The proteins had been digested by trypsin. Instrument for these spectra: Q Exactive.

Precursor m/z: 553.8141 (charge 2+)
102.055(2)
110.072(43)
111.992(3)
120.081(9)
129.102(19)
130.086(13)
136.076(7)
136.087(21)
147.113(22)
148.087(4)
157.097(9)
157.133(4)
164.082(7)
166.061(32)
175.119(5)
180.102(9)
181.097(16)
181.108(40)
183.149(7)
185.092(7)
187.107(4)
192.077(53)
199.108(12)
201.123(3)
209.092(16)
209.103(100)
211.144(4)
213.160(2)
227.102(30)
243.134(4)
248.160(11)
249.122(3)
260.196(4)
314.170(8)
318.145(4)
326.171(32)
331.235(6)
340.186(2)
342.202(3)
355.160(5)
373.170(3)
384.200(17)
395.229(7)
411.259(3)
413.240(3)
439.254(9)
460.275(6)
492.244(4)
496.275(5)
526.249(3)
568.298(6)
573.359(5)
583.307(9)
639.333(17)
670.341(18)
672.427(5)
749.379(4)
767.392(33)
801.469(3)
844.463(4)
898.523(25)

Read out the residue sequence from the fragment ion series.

Precursor record: m/z 553.8141 | charge 2+ | neutral mass 1105.614 Da.

y series read C-terminus first; origin at water plus a proton (19.018):
y1 147.113: +128.095 = K
y2 260.196: +113.083 = L/I
y3 331.235: +71.039 = A
y4 460.275: +129.040 = E
y5 573.359: +113.084 = L/I
y6 672.427: +99.068 = V
y7 801.469: +129.042 = E
y8 898.523: +97.054 = P
From the end of the y ladder to the whole peptide (MH+): 208.10 = possibly A + H

So far the sequence reads [208.10]PEVLEALK, with masses in place of the unread parts. Read L as L or I.

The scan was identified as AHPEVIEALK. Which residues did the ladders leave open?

208.10 = AH (calculated 208.096)
Peptide mass: 1105.613 Da (calculated).

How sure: 99%
Fragment assignments:
- 147.11: y1
- 260.20: y2
- 331.24: y3
- 460.28: y4
- 573.36: y5
- 672.43: y6
- 801.47: y7
- 898.52: y8
- 209.10: b2
- 129.10: y1-H2O
- 130.09: y1-NH3
- 181.11: a2
- 314.17: int. IEA
- 326.17: int. PEV
- 342.20: int. EVI
- 413.24: int. VIEA
- 439.25: int. PEVI
- 568.30: int. PEVIE
- 639.33: int. PEVIEA
- 102.06: immonium E
- 110.07: immonium H